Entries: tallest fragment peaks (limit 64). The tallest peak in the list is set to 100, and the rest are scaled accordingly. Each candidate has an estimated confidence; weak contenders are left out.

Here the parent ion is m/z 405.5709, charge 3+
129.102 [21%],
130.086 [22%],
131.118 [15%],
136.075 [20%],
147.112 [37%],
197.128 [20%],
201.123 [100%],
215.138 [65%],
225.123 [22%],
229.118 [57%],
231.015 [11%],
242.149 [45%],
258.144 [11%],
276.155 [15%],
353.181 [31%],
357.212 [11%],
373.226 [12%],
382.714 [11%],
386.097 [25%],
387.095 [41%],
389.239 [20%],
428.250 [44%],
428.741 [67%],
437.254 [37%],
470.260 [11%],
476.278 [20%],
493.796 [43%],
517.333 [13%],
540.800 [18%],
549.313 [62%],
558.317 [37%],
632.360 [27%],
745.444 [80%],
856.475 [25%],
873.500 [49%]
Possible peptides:
- VEIQLDKIEK (confidence 0.99)
Molecular formula: C54H95N13O18; Calculated mass: 1213.6918 Da; Mass error: -0.8 ppm; Share of listed intensity explained: 74%; Measured neutral mass: 1213.691 Da; Stretches of unproven order: none
Peak assignments: 147.112: y1, 276.155: y2, 389.239: y3, 517.333: y4, 632.360: y5, 745.444: y6, 373.226: y6++, 873.500: y7, 437.254: y7++, 493.796: y8++, 558.317: y9++, 229.118: b2, 470.260: b4, 129.102: y1-H2O, 130.086: y1-NH3, 258.144: y2-H2O, 856.475: y7-NH3, 428.250: y7-H2O++, 428.741: y7-NH3++, 549.313: y9-H2O++, 201.123: a2, 242.149: int. IQ, 357.212: int. LDK

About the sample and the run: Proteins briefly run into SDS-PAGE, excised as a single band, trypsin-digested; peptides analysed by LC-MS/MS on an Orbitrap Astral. Recorded for this sample: material: biological traces on historical clothing; extract: SDS-PAGE single band, trypsin digest. The protein sample was treated with trypsin for digestion. Which instrument? Orbitrap Astral.